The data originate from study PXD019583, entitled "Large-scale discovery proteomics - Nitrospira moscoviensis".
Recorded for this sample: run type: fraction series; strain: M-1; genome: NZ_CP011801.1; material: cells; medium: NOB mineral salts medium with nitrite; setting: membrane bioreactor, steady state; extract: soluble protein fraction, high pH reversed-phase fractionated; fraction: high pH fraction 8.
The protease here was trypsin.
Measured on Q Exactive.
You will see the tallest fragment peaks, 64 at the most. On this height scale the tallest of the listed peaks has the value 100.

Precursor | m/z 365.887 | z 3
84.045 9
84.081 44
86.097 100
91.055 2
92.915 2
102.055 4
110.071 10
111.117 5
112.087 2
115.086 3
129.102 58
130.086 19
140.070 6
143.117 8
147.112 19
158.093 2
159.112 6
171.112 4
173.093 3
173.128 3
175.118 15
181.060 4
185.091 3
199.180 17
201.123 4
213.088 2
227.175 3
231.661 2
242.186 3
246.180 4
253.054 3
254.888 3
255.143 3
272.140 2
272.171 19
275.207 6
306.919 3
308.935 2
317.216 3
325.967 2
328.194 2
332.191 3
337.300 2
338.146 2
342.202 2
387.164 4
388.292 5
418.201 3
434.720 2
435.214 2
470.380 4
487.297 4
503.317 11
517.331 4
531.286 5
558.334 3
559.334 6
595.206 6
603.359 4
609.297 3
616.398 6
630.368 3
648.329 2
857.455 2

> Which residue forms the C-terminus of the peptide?
K = lysine.

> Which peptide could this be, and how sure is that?
LKAEHSLAVK 0.99

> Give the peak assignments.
{"imm(E-H2O)": 84.045, "imm(K-NH3)": 84.081, "imm(L/I)": 86.097, "imm(E)": 102.055, "imm(H)": 110.071, "y(1)-H2O": 129.102, "y(1)-NH3": 130.086, "y(1)": 147.112, "y(3)++": 159.112, "b(2)": 242.186, "y(2)": 246.180, "y(3)": 317.216, "y(9)+++": 328.194, "internal-AEH": 338.146, "y(5)": 517.331}